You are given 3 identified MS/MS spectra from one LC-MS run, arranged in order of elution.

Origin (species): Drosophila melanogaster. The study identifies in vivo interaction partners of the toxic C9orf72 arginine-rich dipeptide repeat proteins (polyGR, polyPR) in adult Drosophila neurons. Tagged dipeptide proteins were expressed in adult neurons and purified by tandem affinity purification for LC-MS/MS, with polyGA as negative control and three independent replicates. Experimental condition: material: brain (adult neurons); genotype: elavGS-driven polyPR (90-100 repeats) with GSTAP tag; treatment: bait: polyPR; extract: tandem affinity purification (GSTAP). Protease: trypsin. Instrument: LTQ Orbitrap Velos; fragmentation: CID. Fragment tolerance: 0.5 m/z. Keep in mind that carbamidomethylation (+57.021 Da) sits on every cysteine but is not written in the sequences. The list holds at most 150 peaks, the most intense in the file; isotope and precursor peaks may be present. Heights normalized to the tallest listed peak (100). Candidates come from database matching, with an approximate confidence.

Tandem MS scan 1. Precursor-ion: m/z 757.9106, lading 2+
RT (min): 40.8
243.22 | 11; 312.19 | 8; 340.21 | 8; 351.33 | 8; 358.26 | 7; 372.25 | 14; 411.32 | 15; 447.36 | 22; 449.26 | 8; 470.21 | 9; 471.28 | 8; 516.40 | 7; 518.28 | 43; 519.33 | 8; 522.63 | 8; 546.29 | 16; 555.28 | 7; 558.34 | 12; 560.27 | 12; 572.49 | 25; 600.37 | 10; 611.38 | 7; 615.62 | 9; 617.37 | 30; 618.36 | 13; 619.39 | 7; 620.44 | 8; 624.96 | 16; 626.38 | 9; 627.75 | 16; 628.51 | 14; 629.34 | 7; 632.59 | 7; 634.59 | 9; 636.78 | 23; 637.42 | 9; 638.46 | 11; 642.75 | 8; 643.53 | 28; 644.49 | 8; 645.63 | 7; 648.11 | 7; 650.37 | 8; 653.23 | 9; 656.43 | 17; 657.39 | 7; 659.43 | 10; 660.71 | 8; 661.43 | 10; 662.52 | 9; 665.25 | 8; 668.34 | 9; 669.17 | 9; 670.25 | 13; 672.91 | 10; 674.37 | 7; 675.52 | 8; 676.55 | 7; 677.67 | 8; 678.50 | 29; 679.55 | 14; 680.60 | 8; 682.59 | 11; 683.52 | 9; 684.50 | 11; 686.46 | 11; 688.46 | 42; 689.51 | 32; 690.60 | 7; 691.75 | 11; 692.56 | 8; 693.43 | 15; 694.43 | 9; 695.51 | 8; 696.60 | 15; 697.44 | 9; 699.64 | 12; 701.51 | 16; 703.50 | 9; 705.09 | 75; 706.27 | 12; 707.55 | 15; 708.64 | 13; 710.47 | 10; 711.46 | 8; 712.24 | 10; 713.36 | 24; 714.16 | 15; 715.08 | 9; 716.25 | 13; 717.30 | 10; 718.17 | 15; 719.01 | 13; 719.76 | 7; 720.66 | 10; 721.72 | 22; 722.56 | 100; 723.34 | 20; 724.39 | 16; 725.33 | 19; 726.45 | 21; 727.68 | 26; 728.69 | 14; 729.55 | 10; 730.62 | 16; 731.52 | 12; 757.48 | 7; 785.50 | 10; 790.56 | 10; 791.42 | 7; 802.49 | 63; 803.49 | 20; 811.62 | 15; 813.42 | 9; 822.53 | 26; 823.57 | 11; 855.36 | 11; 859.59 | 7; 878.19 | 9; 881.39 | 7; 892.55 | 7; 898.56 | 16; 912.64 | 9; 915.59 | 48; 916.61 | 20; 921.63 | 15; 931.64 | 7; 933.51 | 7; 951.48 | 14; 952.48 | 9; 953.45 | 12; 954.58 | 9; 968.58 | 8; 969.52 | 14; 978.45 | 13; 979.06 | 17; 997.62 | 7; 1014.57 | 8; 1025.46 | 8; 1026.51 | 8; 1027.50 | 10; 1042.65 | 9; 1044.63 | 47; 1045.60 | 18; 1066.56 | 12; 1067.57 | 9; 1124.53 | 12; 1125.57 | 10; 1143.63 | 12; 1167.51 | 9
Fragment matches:
- y4, 447.36
- y5, 518.28
- y6, 617.37
- y7, 688.46
- y8, 802.49
- y9, 915.59
- y10, 1044.63
- y11, 1143.63
- b2, 243.22
- b3, 372.25
- b4, 471.28
- b5, 600.37
- b6, 713.36
- b9, 997.62
- y8-NH3, 785.50
- b8-NH3, 881.39
- b8 or y9-NH3, 898.56
- y5 isotope, 519.33
- y6 isotope, 618.36
- y8 isotope, 803.49
- y9 isotope, 916.61
- y10 isotope, 1045.60
Best match: LEEVELNAVAGSKR (99%)

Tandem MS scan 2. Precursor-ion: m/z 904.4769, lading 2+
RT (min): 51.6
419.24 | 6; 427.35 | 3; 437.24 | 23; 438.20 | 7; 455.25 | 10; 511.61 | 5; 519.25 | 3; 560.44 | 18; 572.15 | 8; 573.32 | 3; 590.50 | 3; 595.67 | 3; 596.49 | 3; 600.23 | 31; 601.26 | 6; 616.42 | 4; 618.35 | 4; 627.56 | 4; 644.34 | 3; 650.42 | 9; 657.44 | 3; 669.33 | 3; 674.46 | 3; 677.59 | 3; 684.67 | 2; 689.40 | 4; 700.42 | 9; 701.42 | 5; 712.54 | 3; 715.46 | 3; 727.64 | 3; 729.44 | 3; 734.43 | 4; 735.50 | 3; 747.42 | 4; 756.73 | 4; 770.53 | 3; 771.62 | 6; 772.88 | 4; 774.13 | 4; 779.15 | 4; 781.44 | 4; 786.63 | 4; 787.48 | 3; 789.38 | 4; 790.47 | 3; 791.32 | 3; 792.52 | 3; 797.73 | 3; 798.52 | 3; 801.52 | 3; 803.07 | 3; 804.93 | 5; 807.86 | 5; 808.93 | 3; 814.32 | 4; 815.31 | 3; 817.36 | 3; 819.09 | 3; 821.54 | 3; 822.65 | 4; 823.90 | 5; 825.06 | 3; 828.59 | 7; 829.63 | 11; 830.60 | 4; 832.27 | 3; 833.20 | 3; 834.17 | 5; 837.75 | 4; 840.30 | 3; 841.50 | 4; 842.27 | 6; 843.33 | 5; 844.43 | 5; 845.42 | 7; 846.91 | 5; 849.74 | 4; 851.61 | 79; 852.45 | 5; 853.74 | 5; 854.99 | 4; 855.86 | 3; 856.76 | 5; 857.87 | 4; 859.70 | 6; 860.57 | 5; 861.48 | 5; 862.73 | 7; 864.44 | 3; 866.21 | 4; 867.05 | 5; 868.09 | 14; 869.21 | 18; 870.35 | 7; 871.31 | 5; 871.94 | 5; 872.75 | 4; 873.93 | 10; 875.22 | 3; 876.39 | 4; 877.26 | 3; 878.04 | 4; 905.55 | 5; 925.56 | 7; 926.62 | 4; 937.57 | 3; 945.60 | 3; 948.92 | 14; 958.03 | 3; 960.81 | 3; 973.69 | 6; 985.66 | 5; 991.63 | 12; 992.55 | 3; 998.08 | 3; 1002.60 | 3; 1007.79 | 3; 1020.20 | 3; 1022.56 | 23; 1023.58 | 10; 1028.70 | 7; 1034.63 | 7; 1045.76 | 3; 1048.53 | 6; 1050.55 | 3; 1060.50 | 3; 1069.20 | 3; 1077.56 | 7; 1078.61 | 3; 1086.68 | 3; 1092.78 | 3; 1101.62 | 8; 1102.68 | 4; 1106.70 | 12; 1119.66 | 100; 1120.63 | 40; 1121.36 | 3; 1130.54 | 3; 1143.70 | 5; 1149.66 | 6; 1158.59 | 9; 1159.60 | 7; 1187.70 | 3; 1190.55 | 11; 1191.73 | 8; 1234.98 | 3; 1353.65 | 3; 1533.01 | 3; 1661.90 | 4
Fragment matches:
- y6, 700.42
- y7, 828.59
- y8, 925.56
- y9, 1022.56
- y10, 1119.66
- y10^2+, 560.44
- y11, 1190.55
- b4, 455.25
- b5, 618.35
- b6, 689.40
- b15, 1661.90
- y10-H2O, 1101.62
- b4-H2O, 437.24
- b5-H2O, 600.23
- b11-H2O, 1187.70
- y6 isotope, 701.42
- y8 isotope, 926.62
- y9 isotope, 1023.58
- y10 isotope, 1120.63
- y11 isotope, 1191.73
Best match: (pyro)-QLETYAPPPKPVVEEK (99%)

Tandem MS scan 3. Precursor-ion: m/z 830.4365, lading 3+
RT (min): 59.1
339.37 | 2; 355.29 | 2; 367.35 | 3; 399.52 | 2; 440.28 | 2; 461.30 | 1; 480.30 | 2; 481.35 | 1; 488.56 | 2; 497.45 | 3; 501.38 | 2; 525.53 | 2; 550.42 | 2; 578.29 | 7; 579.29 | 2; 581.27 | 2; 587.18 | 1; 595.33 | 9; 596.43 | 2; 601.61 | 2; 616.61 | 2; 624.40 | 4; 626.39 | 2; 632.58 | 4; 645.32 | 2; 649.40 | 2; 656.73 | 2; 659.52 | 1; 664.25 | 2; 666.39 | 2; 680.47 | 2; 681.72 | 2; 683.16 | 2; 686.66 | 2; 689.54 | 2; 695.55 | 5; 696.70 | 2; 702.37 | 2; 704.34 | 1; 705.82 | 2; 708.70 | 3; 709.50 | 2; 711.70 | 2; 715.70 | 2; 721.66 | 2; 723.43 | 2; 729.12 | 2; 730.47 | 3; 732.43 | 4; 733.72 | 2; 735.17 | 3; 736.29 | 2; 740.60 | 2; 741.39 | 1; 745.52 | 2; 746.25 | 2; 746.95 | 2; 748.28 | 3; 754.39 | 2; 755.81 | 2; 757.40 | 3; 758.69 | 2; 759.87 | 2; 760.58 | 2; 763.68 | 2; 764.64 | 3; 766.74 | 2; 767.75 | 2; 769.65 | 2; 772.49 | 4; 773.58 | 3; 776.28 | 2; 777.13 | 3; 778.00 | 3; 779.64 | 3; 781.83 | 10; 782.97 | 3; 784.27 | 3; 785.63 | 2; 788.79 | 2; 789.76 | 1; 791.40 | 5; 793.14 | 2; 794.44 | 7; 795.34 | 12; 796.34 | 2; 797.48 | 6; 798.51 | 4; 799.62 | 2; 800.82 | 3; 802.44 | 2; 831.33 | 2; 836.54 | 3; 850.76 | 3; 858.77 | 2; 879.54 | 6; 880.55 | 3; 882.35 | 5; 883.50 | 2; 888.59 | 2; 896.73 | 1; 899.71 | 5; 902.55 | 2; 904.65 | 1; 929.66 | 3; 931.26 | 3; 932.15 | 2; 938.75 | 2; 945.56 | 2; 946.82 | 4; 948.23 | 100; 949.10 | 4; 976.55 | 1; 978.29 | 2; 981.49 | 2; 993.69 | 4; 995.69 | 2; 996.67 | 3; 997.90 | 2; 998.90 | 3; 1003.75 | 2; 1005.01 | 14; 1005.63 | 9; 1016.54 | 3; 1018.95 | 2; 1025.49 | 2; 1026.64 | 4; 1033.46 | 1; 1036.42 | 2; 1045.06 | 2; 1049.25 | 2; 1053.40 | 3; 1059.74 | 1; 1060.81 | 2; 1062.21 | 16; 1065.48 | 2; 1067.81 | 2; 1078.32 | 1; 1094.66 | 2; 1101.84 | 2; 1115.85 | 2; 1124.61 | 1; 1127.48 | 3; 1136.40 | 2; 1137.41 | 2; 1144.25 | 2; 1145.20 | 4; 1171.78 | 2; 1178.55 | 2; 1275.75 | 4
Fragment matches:
- y9, 993.69
- y18^2+, 948.23
- y19^2+, 1005.01
- y20^2+, 1062.21
- b4, 367.35
- b6, 595.33
- b6 isotope, 596.43
Best match: (pyro)-QAAINNPPTGTEGYVPVPIKPNTK (90%)